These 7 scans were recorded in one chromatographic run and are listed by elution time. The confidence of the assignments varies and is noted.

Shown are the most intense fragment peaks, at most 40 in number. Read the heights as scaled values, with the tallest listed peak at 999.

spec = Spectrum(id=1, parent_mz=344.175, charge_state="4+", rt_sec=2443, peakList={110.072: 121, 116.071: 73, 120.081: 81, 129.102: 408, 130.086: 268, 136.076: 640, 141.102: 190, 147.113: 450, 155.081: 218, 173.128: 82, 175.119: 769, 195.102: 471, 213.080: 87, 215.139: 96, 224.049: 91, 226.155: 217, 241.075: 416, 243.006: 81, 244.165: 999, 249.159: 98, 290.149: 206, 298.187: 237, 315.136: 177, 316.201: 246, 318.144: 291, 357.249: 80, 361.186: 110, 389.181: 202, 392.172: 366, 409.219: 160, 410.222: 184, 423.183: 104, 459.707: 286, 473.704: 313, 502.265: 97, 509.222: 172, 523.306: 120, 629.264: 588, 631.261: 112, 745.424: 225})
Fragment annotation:
  175.12 y1
  290.15 y2
  361.19 y3
Sequence: AADVASGGDRLADR (prob. 0.60); else something else (prob. 0.40)
Neutral mass: 1372.671 Da

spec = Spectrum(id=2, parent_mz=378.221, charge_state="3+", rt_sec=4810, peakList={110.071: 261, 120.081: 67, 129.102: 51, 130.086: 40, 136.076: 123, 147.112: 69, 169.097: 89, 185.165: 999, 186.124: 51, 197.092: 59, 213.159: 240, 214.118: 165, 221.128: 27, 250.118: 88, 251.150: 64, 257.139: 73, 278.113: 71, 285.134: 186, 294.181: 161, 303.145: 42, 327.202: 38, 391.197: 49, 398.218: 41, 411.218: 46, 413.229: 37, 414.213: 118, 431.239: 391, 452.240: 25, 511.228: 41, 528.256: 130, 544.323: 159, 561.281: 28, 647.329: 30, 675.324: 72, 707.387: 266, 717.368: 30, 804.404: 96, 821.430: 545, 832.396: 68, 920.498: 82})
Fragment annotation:
  147.11 y1
  294.18 y2
  431.24 y3
  544.32 y4
  707.39 y5
  821.43 y6
  411.22 y6++
  920.50 y7
  213.16 b2
  129.10 y1-H2O
  130.09 y1-NH3
  413.23 y3-H2O
  414.21 y3-NH3
  804.40 y6-NH3
  452.24 y7-NH3++
  185.17 a2
  186.12 internal VN-CO
  214.12 internal VN
  250.12 internal NY-CO
  251.15 internal IH
  257.14 internal HF-CO
  278.11 internal NY
  285.13 internal HF
  327.20 internal LVN
  391.20 internal NYI
  398.22 internal IHF
  528.26 internal NYIH
  561.28 internal YIHF
  110.07 imm. H
  120.08 imm. F
  136.08 imm. Y
Sequence: VLVNYIHFK (prob. 0.99)
Modified residues: none | Calculated mass: 1131.6441 Da | Explained intensity: 91% | Species: Homo sapiens | Neutral mass: 1131.641 Da

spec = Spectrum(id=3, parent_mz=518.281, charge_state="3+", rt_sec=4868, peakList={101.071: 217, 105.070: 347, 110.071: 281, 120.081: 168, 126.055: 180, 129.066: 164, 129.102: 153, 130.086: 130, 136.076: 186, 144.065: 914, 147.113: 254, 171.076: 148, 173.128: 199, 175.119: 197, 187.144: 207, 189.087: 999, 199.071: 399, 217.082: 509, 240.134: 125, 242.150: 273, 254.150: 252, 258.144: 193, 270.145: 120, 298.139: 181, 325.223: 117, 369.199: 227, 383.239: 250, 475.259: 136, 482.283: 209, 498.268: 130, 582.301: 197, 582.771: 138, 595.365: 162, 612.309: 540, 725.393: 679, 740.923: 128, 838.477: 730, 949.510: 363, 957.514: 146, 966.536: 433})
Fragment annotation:
  147.11 y1
  383.24 y3
  498.27 y4
  612.31 y5
  725.39 y6
  838.48 y7
  966.54 y8
  217.08 b2
  129.10 y1-H2O
  130.09 y1-NH3
  949.51 y8-NH3
  475.26 y8-NH3++
  199.07 b2-H2O
  298.14 b3-H2O
  189.09 a2
  240.13 internal TVG-H2O
  242.15 internal IQ
  258.14 internal TVG
  101.07 imm. Q
  110.07 imm. H
Sequence: DTVGTIQLINDHVK (prob. 0.99)
Modified residues: none | Calculated mass: 1551.8257 Da | Explained intensity: 61% | Species: Homo sapiens | Neutral mass: 1551.821 Da

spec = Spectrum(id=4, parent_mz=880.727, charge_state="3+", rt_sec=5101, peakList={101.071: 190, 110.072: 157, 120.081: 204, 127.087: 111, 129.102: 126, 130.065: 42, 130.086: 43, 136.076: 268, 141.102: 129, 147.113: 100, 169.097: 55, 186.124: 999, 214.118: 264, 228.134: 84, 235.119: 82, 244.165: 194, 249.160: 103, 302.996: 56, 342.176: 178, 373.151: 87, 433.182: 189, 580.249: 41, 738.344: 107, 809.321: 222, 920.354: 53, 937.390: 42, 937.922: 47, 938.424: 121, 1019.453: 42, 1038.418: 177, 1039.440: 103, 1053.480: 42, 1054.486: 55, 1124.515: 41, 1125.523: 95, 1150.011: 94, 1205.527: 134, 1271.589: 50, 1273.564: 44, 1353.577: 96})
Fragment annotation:
  433.18 y3
  580.25 y4
  809.32 y6
  937.39 y7
  1038.42 y8
  1353.58 y11
  937.92 y16++
  1019.45 y17++
  1150.01 y19++
  214.12 b2
  342.18 b3
  920.35 y7-NH3
  1205.53 y20-NH3++
  186.12 a2
  228.13 internal VQ
  235.12 internal PH
  101.07 imm. Q
  110.07 imm. H
  120.08 imm. F
  136.08 imm. Y
Sequence: NVQFNYPHTSVTDVTQNN[Deamidated]FHNY (prob. 0.60); else NVQFNYPHTSVTDVTQN[Deamidated]NFHNY (prob. 0.30)
The doubt is over which residue is modified.
Species: Homo sapiens | Neutral mass: 2639.159 Da

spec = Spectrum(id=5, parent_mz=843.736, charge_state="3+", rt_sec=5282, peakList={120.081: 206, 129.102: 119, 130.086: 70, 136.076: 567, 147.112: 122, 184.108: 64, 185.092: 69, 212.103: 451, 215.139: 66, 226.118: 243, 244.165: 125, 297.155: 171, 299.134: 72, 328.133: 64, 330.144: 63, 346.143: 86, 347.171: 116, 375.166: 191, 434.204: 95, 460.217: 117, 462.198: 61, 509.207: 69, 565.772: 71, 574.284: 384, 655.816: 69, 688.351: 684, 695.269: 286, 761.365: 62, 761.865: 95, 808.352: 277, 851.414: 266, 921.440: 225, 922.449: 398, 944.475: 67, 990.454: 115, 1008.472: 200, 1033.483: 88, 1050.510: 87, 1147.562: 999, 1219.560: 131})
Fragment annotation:
  147.11 y1
  688.35 y6
  851.41 y7
  922.45 y8
  1050.51 y9
  1147.56 y10
  574.28 y10++
  655.82 y11++
  761.37 y13++
  346.14 b3
  509.21 b4
  695.27 b6
  808.35 b7
  921.44 b8
  1008.47 b9
  1219.56 b11
  129.10 y1-H2O
  130.09 y1-NH3
  1033.48 y9-NH3
  565.77 y10-NH3++
  328.13 b3-H2O
  944.48 b9-CH4SO
  990.45 b9-H2O
  184.11 internal PN-CO
  185.09 internal SP
  212.10 internal PN
  226.12 internal PQ
  297.16 internal PQA
  299.13 internal SPN
  375.17 internal PNY
  460.22 internal YPQA
  462.20 internal SPNY
  136.08 imm. Y
  761.87 y13++ M+1
Sequence: PTM[Oxidation]YGEILSPNYPQAYPSEVEK (prob. 0.99)
Modified residues: oxidation on M3 | Calculated mass: 2528.1781 Da | Explained intensity: 91% | Species: Homo sapiens | Neutral mass: 2528.186 Da

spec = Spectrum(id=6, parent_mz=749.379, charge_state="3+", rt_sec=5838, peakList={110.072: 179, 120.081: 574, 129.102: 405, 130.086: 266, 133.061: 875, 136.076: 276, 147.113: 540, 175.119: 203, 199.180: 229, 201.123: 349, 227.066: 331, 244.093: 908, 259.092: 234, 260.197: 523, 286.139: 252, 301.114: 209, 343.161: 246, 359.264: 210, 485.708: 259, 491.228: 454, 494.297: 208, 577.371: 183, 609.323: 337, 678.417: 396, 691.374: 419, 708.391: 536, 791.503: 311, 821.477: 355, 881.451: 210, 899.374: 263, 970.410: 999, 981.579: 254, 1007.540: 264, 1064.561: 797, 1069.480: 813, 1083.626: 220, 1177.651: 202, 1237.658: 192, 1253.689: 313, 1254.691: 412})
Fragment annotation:
  147.11 y1
  260.20 y2
  494.30 y4
  609.32 y5
  708.39 y6
  821.48 y7
  1007.54 y9
  1064.56 y10
  1177.65 y11
  899.37 b8
  970.41 b9
  485.71 b9++
  1069.48 b10
  129.10 y1-H2O
  130.09 y1-NH3
  201.12 a2
  244.09 internal GDA
  286.14 internal LGD
  110.07 imm. H
  120.08 imm. F
Sequence: DLESHSTEAVLGDALVDFSLK (prob. 0.99)
Modified residues: none | Calculated mass: 2245.1114 Da | Explained intensity: 59% | Species: Homo sapiens | Neutral mass: 2245.115 Da

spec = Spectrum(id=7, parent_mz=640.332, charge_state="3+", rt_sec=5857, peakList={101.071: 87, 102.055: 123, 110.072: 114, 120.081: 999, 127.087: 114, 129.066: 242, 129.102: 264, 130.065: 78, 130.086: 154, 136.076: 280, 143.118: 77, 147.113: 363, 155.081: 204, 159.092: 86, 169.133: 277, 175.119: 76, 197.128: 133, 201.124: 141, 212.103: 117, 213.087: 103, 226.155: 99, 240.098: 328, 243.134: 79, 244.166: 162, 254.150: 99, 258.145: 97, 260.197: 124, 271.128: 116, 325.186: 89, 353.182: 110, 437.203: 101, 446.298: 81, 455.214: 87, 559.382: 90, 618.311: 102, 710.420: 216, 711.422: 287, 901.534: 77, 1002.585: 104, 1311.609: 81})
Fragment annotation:
  147.11 y1
  260.20 y2
  446.30 y4
  559.38 y5
  901.53 y8
  1002.59 y9
  129.10 y1-H2O
  130.09 y1-NH3
  101.07 imm. Q
  120.08 imm. F
  136.08 imm. Y
Sequence: M[Oxidation]STYTGIFTDQVLSVLK (prob. 0.90)
Modified residues: oxidation on M1 | Calculated mass: 1917.9758 Da | Explained intensity: 40% | Species: Homo sapiens | Neutral mass: 1917.974 Da

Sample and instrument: The biological source of the sample is Homo sapiens. Plasma or serum proteins digested (trypsin) in an automatable workflow; some samples depleted and fractionated by basic reversed-phase; single-run 20 min gradient LC-MS/MS on Q Exactive instruments with label-free quantification. Sample details: extract: depleted plasma, basic reversed-phase peptide fraction; fraction: 8. Peptide fragmentation: HCD.